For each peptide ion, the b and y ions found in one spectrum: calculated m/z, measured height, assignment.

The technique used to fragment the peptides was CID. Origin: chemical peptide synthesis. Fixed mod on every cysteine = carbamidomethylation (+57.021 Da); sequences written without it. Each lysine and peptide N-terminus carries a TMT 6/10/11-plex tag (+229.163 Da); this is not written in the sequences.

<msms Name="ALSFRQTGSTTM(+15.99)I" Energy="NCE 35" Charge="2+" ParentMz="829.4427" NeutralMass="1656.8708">
<mz>690.3777 763.8954 648.3918 639.8538 301.2073 414.2914 1244.5940 1357.6780 804.4929 1033.5992 1379.7480 1278.7003 501.3234 1177.6527 589.3300 1157.5619 932.5515 625.2861 1010.4935 1090.6206 545.8140 279.1373 380.1850 466.7794 517.3032 622.8006 726.3339 854.3924</mz>
<relInt>100 98 27 23 21 21 21 21 17 17 17 15 14 14 12 12 11 9 9 9 6 5 5 5 5 5 3 2</relInt>
<annotation>"b11^2" "b12^2" "b4" "b10^2" "b1" "b2" "y11" "y12" "b5" "b7" "b11" "b10" "b3" "b9" "b9^2" "y10" "b6" "y6" "y9" "b8" "b8^2" "y2" "y3" "b6^2" "b7^2" "y11^2" "y7" "y8"</annotation>
</msms>

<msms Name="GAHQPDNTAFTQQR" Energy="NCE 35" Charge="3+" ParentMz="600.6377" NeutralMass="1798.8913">
<mz>589.2834 623.3463 495.2877 312.1768 679.3522 750.3893 1177.5596 418.2166 532.2838 965.4799 475.2381 525.7619 851.4370 561.2805 634.8147 358.2288 248.1475 431.2361 653.3127 303.1775 757.3608 813.3971 685.3386 749.3678 287.1917 360.7032 1080.5068 175.1190 483.2436 835.4260</mz>
<relInt>100 65 53 49 34 26 21 20 16 16 14 13 12 11 11 10 7 6 6 4 4 4 3 3 2 2 2 1 1 1</relInt>
<annotation>"y10^2" "b4" "b3" "b4^2" "y5" "y6" "y10" "b6^2" "y4" "y8" "b7^2" "b8^2" "y7" "b9^2" "b10^2" "b2" "b3^2" "y3" "y11^2" "y2" "y13^2" "b13^2" "b11^2" "b12^2" "b1" "b5^2" "y9" "y1" "y8^2" "b6"</annotation>
</msms>

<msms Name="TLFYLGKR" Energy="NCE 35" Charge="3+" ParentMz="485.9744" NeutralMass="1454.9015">
<mz>641.4022 591.3704 754.4337 563.3527 444.3019 175.1190 433.2765 506.8107 331.2179 351.7448 589.3983 867.5178 295.2028 702.4824 865.5457 924.5392</mz>
<relInt>100 91 72 53 31 22 22 19 12 12 9 9 6 6 3 3</relInt>
<annotation>"b7^2" "b3" "b4" "y7^2" "b2" "y1" "y5^2" "y6^2" "b1" "y4^2" "y3" "b5" "y3^2" "y4" "y5" "b6"</annotation>
</msms>

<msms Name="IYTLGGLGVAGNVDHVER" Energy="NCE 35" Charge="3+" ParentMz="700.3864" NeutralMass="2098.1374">
<mz>925.4486 996.4857 1004.5978 834.4922 655.3158 947.5764 963.0201 540.2889 463.2279 576.7914 898.4988 343.2543 506.3176 754.3842 868.4272 633.3335 1103.6663 607.3653 720.4493 777.4708 878.9525 1152.5756 690.3549 661.8442 848.9647 377.6957 403.2299 434.7172 1174.7034 304.1616 270.6481 498.7465 1095.5542 797.4208 1231.7247 328.1616 1559.8630 1444.8362</mz>
<relInt>100 87 80 75 58 33 33 32 29 28 26 25 24 22 22 21 20 19 19 19 18 17 13 12 12 11 11 10 9 8 7 7 7 5 4 2 2 1</relInt>
<annotation>"y8" "y9" "b8" "b6" "y5" "b7" "b17^2" "y4" "y8^2" "y11^2" "b16^2" "b1" "b2" "y6" "y7" "y12^2" "b9" "b3" "b4" "b5" "y17^2" "y11" "y14^2" "y13^2" "b15^2" "y6^2" "y3" "y7^2" "b10" "y2" "y4^2" "y9^2" "y10" "y16^2" "b11" "y5^2" "b14" "b13"</annotation>
</msms>

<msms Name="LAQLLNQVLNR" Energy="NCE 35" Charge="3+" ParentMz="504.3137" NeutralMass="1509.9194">
<mz>402.2459 655.4340 743.4158 372.2116 768.5181 289.1619 414.2914 542.3500 629.3729 428.7536 175.1190 485.2956 315.1901 882.5610 501.3144 856.4999 343.2543 549.3250 1010.6196</mz>
<relInt>100 61 51 39 34 24 20 20 18 17 13 11 7 6 4 4 3 3 1</relInt>
<annotation>"y3" "b4" "y6" "y6^2" "b5" "y2" "b2" "b3" "y5" "y7^2" "y1" "y8^2" "y5^2" "b6" "y4" "y7" "b1" "y9^2" "b7"</annotation>
</msms>

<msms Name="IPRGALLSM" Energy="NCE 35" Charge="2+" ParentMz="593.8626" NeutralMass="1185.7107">
<mz>844.4709 519.3371 475.8211 343.2543 419.2790 950.6348 237.0903 837.5508 362.7370 327.2184 463.2585 1037.6669 350.1744 440.3070 724.4667 747.4182</mz>
<relInt>100 60 45 33 18 18 12 10 5 3 3 3 2 2 2 1</relInt>
<annotation>"y8" "b8^2" "b7^2" "b1" "b6^2" "b7" "y2" "b6" "b5^2" "b4^2" "y4" "b8" "y3" "b2" "b5" "y7"</annotation>
</msms>

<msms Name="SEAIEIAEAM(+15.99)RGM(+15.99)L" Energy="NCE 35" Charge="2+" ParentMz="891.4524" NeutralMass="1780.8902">
<mz>759.4086 1072.5724 872.4927 825.9051 630.3660 943.5298 446.2448 710.3324 723.8766 517.2819 1023.4962 1152.5388 910.4121 1143.6095 1336.6599 752.3874 839.3750 1265.6228 317.2022 1290.6449 492.2599 1465.7025 639.2953 576.7730</mz>
<relInt>100 85 68 66 51 51 42 41 41 37 34 29 27 22 22 17 15 14 8 8 7 7 5 2</relInt>
<annotation>"b5" "b8" "b6" "b13^2" "b4" "b7" "b2" "y6" "b11^2" "b3" "y9" "y10" "y8" "b9" "y12" "b12^2" "y7" "y11" "b1" "b10" "y4" "y13" "y5" "y10^2"</annotation>
</msms>

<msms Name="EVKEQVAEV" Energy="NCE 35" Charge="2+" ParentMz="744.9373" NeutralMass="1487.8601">
<mz>686.3978 621.8765 536.8238 586.3580 472.7945 359.2128 458.2812 1031.5934 1130.6619 944.5817 815.5391 1072.6403 1171.7087 1242.7458</mz>
<relInt>100 57 53 47 16 5 5 5 5 4 3 3 2 1</relInt>
<annotation>"b8^2" "b7^2" "b5^2" "b6^2" "b4^2" "b1" "b2" "y7" "y8" "b4" "b3" "b5" "b6" "b7"</annotation>
</msms>

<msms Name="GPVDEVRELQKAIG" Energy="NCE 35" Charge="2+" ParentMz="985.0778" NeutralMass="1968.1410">
<mz>891.0197 947.5618 855.5012 686.4115 598.3398 841.9855 1371.8157 727.3824 858.5610 621.8902 826.4508 1242.7732 617.4184 676.8722 743.9250 1111.5945 1143.7047 287.1917 745.4769 1352.7372</mz>
<relInt>100 79 53 41 38 18 18 15 12 9 9 9 6 6 6 6 6 3 3 3</relInt>
<annotation>"b12^2" "b13^2" "b11^2" "y10^2" "b4" "y13^2" "y10" "b5" "y6" "y9^2" "b6" "y9" "y4" "b10^2" "y11^2" "b8" "y8" "b1" "y5" "b10"</annotation>
</msms>

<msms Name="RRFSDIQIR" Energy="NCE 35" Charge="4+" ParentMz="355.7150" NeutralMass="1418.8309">
<mz>297.8381 529.3456 288.2030 416.2616 378.2190 446.2535 175.1190 259.4958 265.1765 335.5328 502.7956 566.8249 345.2241 388.7401</mz>
<relInt>100 16 8 7 6 5 3 3 3 3 3 3 1 1</relInt>
<annotation>"b5^3" "y4" "y2" "y3" "b7^3" "b5^2" "y1" "b4^3" "y4^2" "b6^3" "b6^2" "b7^2" "b3^2" "b4^2"</annotation>
</msms>

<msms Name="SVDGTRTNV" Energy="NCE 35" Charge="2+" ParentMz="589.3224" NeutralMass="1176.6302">
<mz>531.2976 647.3471 530.7828 762.3741 416.2707 423.2375 317.2022 689.3668 861.4424 473.7614 489.2780</mz>
<relInt>100 68 11 9 7 7 5 4 3 2 2</relInt>
<annotation>"b3" "y6" "b8^2" "y7" "b2" "b6^2" "b1" "b5" "y8" "b7^2" "y4"</annotation>
</msms>

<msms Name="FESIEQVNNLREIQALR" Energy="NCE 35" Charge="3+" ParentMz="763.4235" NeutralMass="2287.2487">
<mz>727.4153 1001.0338 1057.5758 965.5152 844.9439 956.5160 891.9947 729.4254 963.4985 835.4399 706.3973 506.2812 901.4859 663.3860 791.9366 1062.5669 359.2401 487.2987 593.3132 848.4786 600.3828 377.2386 499.8089 556.8304 443.2669 1176.6099 780.4226 1290.6527</mz>
<relInt>100 40 38 30 28 24 20 17 15 12 11 10 8 7 7 7 6 6 6 6 4 3 3 3 2 2 1 1</relInt>
<annotation>"y12^2" "b15^2" "b16^2" "b14^2" "b12^2" "y16^2" "y15^2" "y6" "b6" "b5" "b4" "b2" "b13^2" "y11^2" "y13^2" "b7" "y3" "y4" "b3" "y14^2" "y5" "b1" "y8^2" "y9^2" "y7^2" "b8" "b11^2" "b9"</annotation>
</msms>